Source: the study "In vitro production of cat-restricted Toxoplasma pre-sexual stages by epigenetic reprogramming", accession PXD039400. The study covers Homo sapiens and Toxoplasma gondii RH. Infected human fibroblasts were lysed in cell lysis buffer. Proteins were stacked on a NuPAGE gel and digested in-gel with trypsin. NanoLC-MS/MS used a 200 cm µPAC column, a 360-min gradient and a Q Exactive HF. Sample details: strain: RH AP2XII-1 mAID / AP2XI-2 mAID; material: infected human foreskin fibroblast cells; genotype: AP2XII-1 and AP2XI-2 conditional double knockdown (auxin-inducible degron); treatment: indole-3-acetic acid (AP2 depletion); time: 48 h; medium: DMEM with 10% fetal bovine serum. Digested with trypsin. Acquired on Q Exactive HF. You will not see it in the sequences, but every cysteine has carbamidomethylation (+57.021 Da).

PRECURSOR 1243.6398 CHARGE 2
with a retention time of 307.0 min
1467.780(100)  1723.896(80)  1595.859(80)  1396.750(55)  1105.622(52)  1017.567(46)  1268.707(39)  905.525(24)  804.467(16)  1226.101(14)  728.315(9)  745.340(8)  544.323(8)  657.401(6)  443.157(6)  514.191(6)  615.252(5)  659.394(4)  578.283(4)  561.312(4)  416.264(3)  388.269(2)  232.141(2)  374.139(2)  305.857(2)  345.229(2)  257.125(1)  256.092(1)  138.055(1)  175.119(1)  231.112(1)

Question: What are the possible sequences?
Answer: QFDSATLQQAQYSLTFLQALGR
Match confidence: confident
Not ruled out: none

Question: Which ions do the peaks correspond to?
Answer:
175.119 → y1
232.141 → y2
257.125 → int QQ
345.229 → y3
374.139 → b3-NH3
416.264 → y4
544.323 → y5
657.401 → y6
745.340 → b7-H2O
804.467 → y7
905.525 → y8
1105.622 → y10
1268.707 → y11
1396.750 → y12
1467.780 → y13
1595.859 → y14
1723.896 → y15

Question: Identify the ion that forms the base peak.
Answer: The peak at m/z 1467.780 belongs to y13, i.e. the last 13 residues (AQYSLTFLQALGR), charge 1+.

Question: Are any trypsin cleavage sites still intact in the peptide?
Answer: No, none.

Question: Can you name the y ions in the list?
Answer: y1, y2, y3, y4, y5, y6, y7, y8, y10, y11, y12, y13, y14 and y15.